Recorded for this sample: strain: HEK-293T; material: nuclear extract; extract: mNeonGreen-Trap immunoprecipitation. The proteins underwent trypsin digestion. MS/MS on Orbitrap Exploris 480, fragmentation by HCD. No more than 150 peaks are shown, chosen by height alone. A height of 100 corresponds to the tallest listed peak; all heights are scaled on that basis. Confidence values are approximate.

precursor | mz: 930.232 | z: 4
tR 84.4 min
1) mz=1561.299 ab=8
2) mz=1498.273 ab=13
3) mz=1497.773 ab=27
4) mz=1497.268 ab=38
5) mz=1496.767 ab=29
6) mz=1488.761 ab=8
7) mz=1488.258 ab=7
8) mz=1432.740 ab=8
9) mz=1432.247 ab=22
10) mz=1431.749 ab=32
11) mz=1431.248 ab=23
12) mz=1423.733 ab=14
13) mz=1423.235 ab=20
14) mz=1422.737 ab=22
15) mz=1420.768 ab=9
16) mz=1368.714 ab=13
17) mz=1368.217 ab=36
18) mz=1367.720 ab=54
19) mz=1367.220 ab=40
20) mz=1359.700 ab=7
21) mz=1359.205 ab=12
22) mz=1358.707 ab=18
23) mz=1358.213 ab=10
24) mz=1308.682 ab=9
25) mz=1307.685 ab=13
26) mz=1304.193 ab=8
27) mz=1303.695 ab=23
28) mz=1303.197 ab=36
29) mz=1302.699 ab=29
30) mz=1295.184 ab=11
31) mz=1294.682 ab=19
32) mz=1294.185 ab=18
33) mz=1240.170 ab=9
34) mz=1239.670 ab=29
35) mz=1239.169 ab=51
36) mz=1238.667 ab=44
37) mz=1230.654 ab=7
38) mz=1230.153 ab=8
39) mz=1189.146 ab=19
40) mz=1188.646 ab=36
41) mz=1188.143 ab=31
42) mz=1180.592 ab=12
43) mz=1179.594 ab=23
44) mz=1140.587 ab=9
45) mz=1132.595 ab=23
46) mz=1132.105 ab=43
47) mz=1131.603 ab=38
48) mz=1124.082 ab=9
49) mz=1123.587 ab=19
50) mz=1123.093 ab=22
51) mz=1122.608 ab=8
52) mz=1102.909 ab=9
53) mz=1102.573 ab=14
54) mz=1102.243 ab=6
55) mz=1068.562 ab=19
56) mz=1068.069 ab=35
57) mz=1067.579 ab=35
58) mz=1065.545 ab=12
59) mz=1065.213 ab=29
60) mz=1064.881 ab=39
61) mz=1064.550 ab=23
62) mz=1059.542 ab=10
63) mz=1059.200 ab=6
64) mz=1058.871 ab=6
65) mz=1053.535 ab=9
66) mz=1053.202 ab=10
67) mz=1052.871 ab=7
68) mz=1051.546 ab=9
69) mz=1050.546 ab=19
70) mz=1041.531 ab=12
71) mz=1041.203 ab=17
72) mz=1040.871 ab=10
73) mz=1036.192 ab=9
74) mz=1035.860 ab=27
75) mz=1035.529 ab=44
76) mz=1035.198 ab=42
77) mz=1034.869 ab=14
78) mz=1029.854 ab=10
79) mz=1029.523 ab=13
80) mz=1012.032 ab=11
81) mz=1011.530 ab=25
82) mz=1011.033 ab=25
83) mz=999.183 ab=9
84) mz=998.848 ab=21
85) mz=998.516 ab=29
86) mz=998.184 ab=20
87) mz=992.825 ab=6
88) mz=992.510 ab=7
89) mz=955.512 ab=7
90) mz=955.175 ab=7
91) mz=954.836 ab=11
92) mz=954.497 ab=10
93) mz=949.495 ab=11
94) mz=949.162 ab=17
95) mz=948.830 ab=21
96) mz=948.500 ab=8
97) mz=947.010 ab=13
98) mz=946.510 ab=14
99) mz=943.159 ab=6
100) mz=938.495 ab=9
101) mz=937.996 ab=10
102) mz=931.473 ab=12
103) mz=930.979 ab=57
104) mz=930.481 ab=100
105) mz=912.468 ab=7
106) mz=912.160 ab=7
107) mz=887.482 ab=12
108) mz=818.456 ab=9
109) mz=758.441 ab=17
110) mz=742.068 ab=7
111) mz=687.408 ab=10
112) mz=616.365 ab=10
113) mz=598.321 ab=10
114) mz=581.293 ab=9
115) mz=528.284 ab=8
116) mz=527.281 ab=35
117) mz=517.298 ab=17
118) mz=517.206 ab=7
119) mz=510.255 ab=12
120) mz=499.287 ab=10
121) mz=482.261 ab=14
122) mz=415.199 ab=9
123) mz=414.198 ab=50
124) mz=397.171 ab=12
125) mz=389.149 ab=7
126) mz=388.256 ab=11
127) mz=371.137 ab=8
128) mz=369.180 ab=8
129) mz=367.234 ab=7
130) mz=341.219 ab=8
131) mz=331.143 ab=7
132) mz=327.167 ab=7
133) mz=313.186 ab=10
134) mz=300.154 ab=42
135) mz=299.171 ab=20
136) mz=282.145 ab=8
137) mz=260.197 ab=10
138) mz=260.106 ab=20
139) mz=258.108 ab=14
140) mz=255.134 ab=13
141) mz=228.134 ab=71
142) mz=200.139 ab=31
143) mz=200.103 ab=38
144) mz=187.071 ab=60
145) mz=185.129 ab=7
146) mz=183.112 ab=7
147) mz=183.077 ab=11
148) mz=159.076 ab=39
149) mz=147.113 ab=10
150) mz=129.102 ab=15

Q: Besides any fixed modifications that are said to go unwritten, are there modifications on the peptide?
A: Modifications to report: none.

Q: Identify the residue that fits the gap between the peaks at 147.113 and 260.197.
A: Peak-to-peak difference 113.084; matches leucine or isoleucine (L/I), residue mass 113.084.

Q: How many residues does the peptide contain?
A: Residue count: 32.

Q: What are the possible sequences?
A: DALNLAQMQEQTLQLEQQSKLKEYEAAVEQLK - 99%

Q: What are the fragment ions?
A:
129.102	y1-H2O
147.113	y1
159.076	a2
185.129	internal AL
187.071	b2
200.103	internal AQ
200.139	internal LN-CO
228.134	internal LN
258.108	internal QE
260.106	internal QM
260.197	y2
282.145	b3-H2O
299.171	internal ALN
300.154	b3
313.186	internal LAQ
331.143	internal AQM
341.219	internal LNL
371.137	internal MQE-H2O
388.256	y3
389.149	internal MQE
397.171	b4-NH3
414.198	b4
415.199	b4+i
499.287	y4-H2O
510.255	b5-NH3
517.206	internal QMQE
517.298	y4
527.281	b5
528.284	b5+i
581.293	b6-NH3
598.321	b6
616.365	y5
687.408	y6
758.441	y7
818.456	y14^2
887.482	y8
937.996	y16-NH3^2
938.495	y16-NH3^2+i
946.510	y16^2
947.010	y16^2+i
954.497	y24^3
954.836	y24^3+i
955.175	y24^3+2i
955.512	y24^3+3i
998.184	y25^3
998.516	y25^3+i
998.848	y25^3+2i
999.183	y25^3+3i
1011.033	y17^2
1011.530	y17^2+i
1012.032	y17^2+2i
1040.871	y26^3
1041.203	y26^3+i
1041.531	y26^3+2i
1050.546	y9
1051.546	y9+i
1064.550	y27^3
1064.881	y27^3+i
1065.213	y27^3+2i
1065.545	y27^3+3i
1067.579	y18^2
1102.243	y28^3
1102.573	y28^3+i
1102.909	y28^3+2i
1122.608	y19-H2O^2
1123.093	y19-NH3^2
1123.587	y19-NH3^2+i
1124.082	y19-NH3^2+2i
1131.603	y19^2
1132.105	y19^2+i
1179.594	y10
1180.592	y10+i
1188.143	y20^2
1188.646	y20^2+i
1189.146	y20^2+2i
1238.667	y21^2
1239.169	y21^2+i
1239.670	y21^2+2i
1240.170	y21^2+3i
1294.185	y22-NH3^2
1294.682	y22-NH3^2+i
1295.184	y22-NH3^2+2i
1302.699	y22^2
1303.197	y22^2+i
1303.695	y22^2+2i
1304.193	y22^2+3i
1307.685	y11
1308.682	y11+i
1358.213	y23-H2O^2
1358.707	y23-H2O^2+i
1359.205	y23-H2O^2+2i
1359.700	y23-H2O^2+3i
1367.220	y23^2
1367.720	y23^2+i
1368.217	y23^2+2i
1368.714	y23^2+3i
1420.768	y12
1422.737	y24-NH3^2
1423.235	y24-NH3^2+i
1423.733	y24-NH3^2+2i
1431.248	y24^2
1431.749	y24^2+i
1432.247	y24^2+2i
1432.740	y24^2+3i
1488.258	y25-NH3^2
1488.761	y25-NH3^2+i
1496.767	y25^2
1497.268	y25^2+i
1497.773	y25^2+2i
1498.273	y25^2+3i

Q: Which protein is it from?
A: ATPase family AAA domain-containing protein 3A (ATAD3A, Q9NVI7), residues 73 to 104.

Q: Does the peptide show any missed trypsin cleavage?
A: Count: 2. Location: after K20 and K22.